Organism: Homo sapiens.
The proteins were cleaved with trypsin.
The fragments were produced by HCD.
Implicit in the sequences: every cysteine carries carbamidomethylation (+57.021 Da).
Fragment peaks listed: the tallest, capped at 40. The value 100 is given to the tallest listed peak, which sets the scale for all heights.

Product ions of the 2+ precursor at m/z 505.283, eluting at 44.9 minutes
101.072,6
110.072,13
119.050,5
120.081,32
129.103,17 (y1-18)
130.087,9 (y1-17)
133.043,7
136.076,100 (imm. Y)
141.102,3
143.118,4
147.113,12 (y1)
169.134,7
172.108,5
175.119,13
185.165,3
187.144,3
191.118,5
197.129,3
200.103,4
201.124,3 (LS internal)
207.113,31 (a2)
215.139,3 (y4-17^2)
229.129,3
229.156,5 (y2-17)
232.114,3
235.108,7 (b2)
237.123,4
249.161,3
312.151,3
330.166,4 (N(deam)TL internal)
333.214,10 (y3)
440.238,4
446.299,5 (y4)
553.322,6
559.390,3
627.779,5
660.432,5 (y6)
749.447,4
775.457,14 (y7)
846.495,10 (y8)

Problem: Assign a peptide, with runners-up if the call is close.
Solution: YAN(deam)TLLSVK
ID confidence: 99%

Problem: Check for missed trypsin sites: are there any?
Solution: There are none.

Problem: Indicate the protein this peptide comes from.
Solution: Ras GTPase-activating-like protein IQGAP2 (IQGAP2, Q13576), residues 412 to 420.